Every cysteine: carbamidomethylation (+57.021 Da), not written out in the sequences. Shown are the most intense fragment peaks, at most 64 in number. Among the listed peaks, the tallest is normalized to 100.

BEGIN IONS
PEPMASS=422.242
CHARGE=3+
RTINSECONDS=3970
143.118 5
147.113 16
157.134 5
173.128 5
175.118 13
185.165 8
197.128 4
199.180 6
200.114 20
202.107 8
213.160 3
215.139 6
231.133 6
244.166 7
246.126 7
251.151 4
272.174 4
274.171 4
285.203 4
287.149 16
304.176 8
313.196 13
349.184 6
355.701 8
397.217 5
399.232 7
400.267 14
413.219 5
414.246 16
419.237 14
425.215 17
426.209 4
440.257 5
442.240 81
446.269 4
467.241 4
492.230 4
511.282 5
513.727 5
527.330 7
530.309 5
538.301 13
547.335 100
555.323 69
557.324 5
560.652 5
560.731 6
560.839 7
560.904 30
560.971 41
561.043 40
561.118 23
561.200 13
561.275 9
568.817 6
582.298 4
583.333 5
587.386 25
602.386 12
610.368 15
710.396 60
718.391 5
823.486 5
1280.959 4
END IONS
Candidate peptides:
#1 (+43.01)-RLELYFRPK, probability 99%
Modifications: carbamylation on the N-terminus | Formula: C59H93N17O14 | Calculated mass: 1263.7088 Da | Cleavages seen: 8 of 8 | Measured neutral mass: 1263.704 Da | Order taken from the database: none
Annotation: 147.113 -> y1 | 200.114 -> b1 | 244.166 -> y2 | 274.171 -> y4 2+ | 285.203 -> a2 | 304.176 -> int FR | 313.196 -> b2 | 355.701 -> y5 2+ | 400.267 -> y3 | 414.246 -> a3 | 425.215 -> b3-NH3 | 442.240 -> b3 | 467.241 -> int YFR | 511.282 -> b7 2+ | 527.330 -> a4 | 530.309 -> y4-NH3 | 538.301 -> b4-NH3 | 547.335 -> y4 | 555.323 -> b4 | 710.396 -> y5 | 718.391 -> b5 | 823.486 -> y6

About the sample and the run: Taxon: Homo sapiens. Sample conditions: strain: NB4; material: cells; medium: RPMI-1640; method: label-free nanoLC-MS/MS, Q Exactive, Top10 HCD. Protease used: trypsin. Method used for fragmentation: HCD.